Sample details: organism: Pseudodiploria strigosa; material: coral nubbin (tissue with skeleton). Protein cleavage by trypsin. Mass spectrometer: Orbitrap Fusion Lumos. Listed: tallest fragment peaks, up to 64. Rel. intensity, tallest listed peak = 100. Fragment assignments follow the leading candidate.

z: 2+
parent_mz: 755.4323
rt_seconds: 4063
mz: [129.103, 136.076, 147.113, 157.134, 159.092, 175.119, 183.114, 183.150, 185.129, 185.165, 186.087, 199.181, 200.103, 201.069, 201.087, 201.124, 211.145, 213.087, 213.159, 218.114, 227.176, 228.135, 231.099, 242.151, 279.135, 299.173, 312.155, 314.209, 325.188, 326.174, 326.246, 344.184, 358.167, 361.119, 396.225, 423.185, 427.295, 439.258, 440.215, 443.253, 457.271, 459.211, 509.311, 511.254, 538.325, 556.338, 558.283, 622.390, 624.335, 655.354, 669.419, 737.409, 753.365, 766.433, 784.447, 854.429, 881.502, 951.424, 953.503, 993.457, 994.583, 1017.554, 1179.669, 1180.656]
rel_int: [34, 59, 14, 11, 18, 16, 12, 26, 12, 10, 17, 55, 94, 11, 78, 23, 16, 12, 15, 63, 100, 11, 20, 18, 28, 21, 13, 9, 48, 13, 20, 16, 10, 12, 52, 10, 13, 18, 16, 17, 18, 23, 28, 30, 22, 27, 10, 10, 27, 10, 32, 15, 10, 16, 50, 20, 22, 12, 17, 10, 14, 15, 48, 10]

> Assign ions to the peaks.
200.103 → y2-H2O
201.087 → y2-NH3
218.114 → y2
396.225 → int(PINA)
784.447 → b7
325.188 → int(PIN)
1179.669 → b11
669.419 → b6
509.311 → int(PINAL)
556.338 → b5
459.211 → int(TEID)
538.325 → b5-H2O
881.502 → b8
299.173 → int(INA)
326.246 → b3
439.258 → int(IDPI)
440.215 → int(DPIN)
766.433 → b7-H2O
344.184 → int(ITE)
213.159 → b2
994.583 → b9
427.295 → b4
326.174 → int(IDP)
185.165 → a2

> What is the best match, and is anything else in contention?
  VIITEIDPINALQA - high

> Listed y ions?
y2.

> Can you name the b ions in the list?
b2, b3, b4, b5, b6, b7, b8, b9 and b11.